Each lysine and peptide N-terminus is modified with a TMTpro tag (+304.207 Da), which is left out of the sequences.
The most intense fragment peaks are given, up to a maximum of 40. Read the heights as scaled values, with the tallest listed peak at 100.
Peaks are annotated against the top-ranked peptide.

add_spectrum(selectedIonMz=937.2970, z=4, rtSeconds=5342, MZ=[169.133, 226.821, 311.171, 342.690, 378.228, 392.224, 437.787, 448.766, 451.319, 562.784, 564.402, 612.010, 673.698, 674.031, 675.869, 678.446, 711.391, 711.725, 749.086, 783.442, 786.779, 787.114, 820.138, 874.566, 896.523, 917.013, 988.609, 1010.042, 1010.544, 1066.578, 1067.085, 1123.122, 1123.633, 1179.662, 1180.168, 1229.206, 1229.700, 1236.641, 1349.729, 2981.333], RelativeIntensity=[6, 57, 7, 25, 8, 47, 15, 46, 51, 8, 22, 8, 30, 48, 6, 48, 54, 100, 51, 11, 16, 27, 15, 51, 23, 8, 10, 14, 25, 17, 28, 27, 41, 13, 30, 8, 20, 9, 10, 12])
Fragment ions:
451.319 → y(1) +K
564.402 → y(2) +L
678.446 → y(3) +N
874.566 → y(5) +PV
437.787 → y(5)++
988.609 → y(6) +N
342.690 → b(3)++ +QHN
783.442 → b(4) +V
392.224 → b(4)++
896.523 → b(5) +L
448.766 → b(5)++
917.013 → b(10)++
1010.042 → b(12)++ +AD
673.698 → b(12)+++
1066.578 → b(13)++ +L
711.391 → b(13)+++
1123.122 → b(14)++ +L
749.086 → b(14)+++
1179.662 → b(15)++ +I
786.779 → b(15)+++
1229.206 → b(16)++ +V
311.171 → internal NPV
674.031 → b(12)+++ isotope
711.725 → b(13)+++ isotope
787.114 → b(15)+++ isotope
1010.544 → b(12)++ isotope
1067.085 → b(13)++ isotope
1123.633 → b(14)++ isotope
1180.168 → b(15)++ isotope
1229.700 → b(16)++ isotope
Interpretation: QHNVLPYKEDADLLIVLTSNPVNLK, 98%
PTMs: only the fixed ones | Theoretical neutral mass: 3745.1600 Da | Error: -0.3 ppm | Share of listed intensity explained: 87% | Protein: protein-secreting ATPase (Bd1596, Q6MMN0) | Location: 87-111 | Precursor neutral mass: 3745.159 Da | Order not fixed by the main ion series: Q1-N3, P6-D10, A11-D12, L17-S19, P21-V22

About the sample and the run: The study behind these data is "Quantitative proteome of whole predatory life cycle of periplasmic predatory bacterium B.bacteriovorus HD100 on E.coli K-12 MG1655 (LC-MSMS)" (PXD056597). The sample was sourced from Bdellovibrio bacteriovorus HD100. Experimental condition: strain: HD100 and K-12 MG1655; material: cell pellet; genotype: wild type; medium: Ca/HEPES buffer. Digestion of the proteins employed trypsin. MS/MS acquired on Orbitrap Fusion Lumos.